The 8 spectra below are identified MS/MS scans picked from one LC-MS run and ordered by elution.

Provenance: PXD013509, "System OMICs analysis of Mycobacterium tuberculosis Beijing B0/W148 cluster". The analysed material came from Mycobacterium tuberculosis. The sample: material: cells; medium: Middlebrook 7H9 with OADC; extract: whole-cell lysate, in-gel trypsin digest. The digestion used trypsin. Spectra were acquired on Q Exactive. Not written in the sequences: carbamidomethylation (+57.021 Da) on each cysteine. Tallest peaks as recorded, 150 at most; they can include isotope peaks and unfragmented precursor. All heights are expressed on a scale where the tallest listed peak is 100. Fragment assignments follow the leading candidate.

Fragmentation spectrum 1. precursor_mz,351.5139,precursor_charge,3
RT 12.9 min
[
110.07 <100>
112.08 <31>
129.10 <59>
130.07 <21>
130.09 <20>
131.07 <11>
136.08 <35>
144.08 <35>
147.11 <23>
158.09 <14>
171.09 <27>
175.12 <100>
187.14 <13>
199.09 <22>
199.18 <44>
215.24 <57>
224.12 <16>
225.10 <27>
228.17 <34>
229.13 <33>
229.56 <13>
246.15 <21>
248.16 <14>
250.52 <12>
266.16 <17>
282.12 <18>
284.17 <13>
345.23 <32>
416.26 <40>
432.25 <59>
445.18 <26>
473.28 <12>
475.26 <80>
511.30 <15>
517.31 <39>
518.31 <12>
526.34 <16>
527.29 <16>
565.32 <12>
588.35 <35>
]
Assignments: {"147.11": "y1", "284.17": "y2", "511.30": "y5", "225.10": "b2", "282.12": "b3", "445.18": "b4", "129.10": "y1-H2O", "130.09": "y1-NH3", "266.16": "y2-H2O", "110.07": "H immonium", "136.08": "Y immonium"}
Putative peptide: HSGYPGGLHK, probability 99%
Elemental formula: C47H69N15O13 | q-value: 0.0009

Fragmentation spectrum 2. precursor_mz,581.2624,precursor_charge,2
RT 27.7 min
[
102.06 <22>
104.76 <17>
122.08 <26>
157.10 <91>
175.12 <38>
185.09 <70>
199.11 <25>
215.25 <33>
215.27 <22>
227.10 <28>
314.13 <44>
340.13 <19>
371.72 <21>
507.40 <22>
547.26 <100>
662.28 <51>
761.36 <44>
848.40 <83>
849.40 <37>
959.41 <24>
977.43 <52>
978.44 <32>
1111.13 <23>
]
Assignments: {"175.12": "y1", "547.26": "y4", "662.28": "y5", "761.36": "y6", "977.43": "y8", "185.09": "b2", "314.13": "b3", "959.41": "y8-H2O", "157.10": "a2", "199.11": "internal PE-CO", "227.10": "internal PE", "102.06": "E immonium"}
Putative peptide: SPESVDGWER, probability 99%
Elemental formula: C49H72N14O19 | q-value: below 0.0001

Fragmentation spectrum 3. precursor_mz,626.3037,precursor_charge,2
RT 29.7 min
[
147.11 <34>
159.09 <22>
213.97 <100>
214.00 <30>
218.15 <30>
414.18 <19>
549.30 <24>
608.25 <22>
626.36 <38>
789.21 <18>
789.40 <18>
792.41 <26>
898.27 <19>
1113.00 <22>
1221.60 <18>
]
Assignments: {"147.11": "y1", "218.15": "y2", "549.30": "y5", "159.09": "W immonium"}
Putative peptide: ESGWDKPSFAK, probability 90%
Elemental formula: C57H82N14O18 | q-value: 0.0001

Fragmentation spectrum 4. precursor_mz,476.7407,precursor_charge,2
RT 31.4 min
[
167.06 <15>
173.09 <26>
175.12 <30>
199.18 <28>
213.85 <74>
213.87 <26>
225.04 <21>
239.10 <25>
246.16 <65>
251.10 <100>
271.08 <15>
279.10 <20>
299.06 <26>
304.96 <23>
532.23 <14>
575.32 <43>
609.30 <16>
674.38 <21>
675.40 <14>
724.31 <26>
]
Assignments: {"175.12": "y1", "246.16": "y2", "575.32": "y5", "674.38": "y6", "279.10": "b2", "251.10": "a2"}
Putative peptide: DYVTIDAR, probability 99%
Elemental formula: C41H65N11O15 | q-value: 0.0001

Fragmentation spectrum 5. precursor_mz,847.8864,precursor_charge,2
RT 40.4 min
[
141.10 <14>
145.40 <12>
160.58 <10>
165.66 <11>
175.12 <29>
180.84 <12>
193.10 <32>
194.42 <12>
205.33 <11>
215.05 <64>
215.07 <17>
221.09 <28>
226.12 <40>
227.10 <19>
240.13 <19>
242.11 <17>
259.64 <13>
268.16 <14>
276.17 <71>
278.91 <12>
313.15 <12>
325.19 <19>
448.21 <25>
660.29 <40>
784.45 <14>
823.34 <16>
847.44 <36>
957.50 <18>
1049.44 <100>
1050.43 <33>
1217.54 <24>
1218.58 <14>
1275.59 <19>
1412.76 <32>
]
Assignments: {"175.12": "y1", "276.17": "y2", "448.21": "y4", "660.29": "y6", "1049.44": "y9", "1217.54": "y11", "221.09": "b2", "193.10": "a2", "226.12": "internal GPA", "227.10": "internal PE", "242.11": "internal SGP", "313.15": "internal SGPA"}
Putative peptide: GYLSGPAPEYPDGDTR, probability 90%
Elemental formula: C74H107N19O27 | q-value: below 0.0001

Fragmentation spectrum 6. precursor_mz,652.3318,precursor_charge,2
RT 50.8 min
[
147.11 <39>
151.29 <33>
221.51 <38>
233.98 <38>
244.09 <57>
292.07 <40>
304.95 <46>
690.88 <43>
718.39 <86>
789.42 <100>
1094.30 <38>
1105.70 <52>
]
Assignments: {"147.11": "y1", "718.39": "y6", "789.42": "y7"}
Putative peptide: GTDQIAPLEMTK, probability 90%
Elemental formula: C55H94N14O20S | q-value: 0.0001

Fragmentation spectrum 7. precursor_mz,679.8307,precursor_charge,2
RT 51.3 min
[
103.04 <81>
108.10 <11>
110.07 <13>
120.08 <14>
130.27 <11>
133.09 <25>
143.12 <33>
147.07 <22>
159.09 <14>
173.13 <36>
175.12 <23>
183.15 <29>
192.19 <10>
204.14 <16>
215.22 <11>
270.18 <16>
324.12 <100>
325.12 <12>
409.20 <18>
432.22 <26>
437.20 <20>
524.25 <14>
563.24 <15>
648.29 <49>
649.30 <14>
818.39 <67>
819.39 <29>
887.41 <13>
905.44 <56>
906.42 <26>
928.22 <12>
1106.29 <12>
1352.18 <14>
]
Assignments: {"175.12": "y1", "432.22": "y3", "648.29": "y5", "818.39": "y7", "905.44": "y8", "887.41": "y8-H2O", "324.12": "b3-NH3", "437.20": "b4-NH3", "325.12": "b3-NH3 iso1", "819.39": "y7 iso1"}
Putative peptide: QDPLSGLTDQER, probability 90%
Elemental formula: C55H91N17O23 | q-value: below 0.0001

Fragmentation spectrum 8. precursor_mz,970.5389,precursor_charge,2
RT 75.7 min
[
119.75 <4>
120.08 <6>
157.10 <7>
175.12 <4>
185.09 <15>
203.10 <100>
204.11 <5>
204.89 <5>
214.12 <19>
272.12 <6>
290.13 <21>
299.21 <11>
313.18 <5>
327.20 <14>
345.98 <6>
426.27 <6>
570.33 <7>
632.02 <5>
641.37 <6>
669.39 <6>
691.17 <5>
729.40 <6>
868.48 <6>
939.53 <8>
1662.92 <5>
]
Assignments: {"203.10": "y2", "290.13": "y3", "214.12": "b3", "327.20": "b4", "426.27": "b5", "570.33": "b7", "669.39": "b8", "868.48": "b10", "939.53": "b11", "185.09": "y2-H2O", "272.12": "y3-H2O", "299.21": "a4", "157.10": "internal GV", "313.18": "internal QAL", "204.11": "y2 iso1"}
Putative peptide: AAAIVSGVAQALATIEALSPS, probability 90%
Elemental formula: C85H146N22O29 | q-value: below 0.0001